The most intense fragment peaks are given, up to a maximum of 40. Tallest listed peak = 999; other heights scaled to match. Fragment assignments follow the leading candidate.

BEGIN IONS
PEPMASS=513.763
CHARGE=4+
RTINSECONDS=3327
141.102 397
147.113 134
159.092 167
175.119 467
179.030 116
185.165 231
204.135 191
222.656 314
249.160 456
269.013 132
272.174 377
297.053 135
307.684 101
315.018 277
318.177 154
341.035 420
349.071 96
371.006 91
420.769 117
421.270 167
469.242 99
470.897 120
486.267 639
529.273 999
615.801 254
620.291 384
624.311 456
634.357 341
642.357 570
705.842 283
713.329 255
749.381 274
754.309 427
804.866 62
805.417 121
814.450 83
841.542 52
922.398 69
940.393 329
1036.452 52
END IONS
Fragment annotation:
mz,ion
175.119,y1
222.656,y3(2+)
624.311,y9(2+)
705.842,y10(2+)
470.897,y10(3+)
529.273,b5
642.357,b6
805.417,b7
804.866,b13(2+)
486.267,y7-H2O(2+)
615.801,y9-NH3(2+)
Proposed peptide: SRLGDLYEEEMRELRR
Confidence: 90%
Alternatives: none close
Chemical formula: C85H142N28O29S; Calculated monoisotopic mass: 2051.0218 Da; Matched intensity: 41%; Bonds covered: 5 of 15; From protein: Vimentin (Vim, P20152); Species: Mus musculus; Precursor neutral mass: 2051.023 Da; Order not shown by the fragments: S1-D5, E8-E13, L14-R15

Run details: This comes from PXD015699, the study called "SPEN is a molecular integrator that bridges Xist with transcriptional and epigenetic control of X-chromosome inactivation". The sample derives from Mus musculus. Experimental condition: material: nuclear extract; extract: GFP-trap immunoprecipitate. Protease used: trypsin. Instrument: Q Exactive HF-X, HCD.